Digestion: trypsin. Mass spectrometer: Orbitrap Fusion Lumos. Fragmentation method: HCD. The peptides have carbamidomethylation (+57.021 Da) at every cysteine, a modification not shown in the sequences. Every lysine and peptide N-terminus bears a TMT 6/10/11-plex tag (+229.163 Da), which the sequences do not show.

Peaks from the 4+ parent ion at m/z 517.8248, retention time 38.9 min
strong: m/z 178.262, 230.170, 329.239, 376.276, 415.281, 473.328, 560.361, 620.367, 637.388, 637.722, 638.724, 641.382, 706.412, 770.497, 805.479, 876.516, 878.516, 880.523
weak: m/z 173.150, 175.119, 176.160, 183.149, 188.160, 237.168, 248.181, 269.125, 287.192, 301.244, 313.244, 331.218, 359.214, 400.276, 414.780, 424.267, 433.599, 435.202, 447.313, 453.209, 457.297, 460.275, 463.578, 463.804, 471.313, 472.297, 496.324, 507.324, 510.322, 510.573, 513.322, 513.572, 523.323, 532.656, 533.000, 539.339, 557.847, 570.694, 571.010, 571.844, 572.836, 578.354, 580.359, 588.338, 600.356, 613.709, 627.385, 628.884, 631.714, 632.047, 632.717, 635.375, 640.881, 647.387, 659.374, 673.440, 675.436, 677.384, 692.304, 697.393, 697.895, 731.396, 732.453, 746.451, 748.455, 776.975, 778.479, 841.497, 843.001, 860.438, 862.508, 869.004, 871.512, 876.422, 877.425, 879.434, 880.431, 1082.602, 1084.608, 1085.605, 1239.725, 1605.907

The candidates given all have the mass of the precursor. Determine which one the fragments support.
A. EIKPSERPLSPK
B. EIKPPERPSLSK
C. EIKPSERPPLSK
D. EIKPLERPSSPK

A

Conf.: confident, 99%
Annotated peaks: 230.170: cleaved tag, 237.168: y2++, 331.218: a1, 359.214: b1, 376.276: y1, 415.281: b3++, 433.599: b7+++, 463.804: b4++, 472.297: b2, 473.328: y2, 507.324: b5++, 513.322: parent-H2O++++, 513.572: parent-NH3++++, 532.656: b10+++, 533.000: y10+++, 560.361: y3, 570.694: y11+++, 571.844: b6++, 620.367: y9++, 641.382: b7-NH3++, 673.440: y4, 746.451: b9-NH3++, 770.497: y5, 1239.725: y9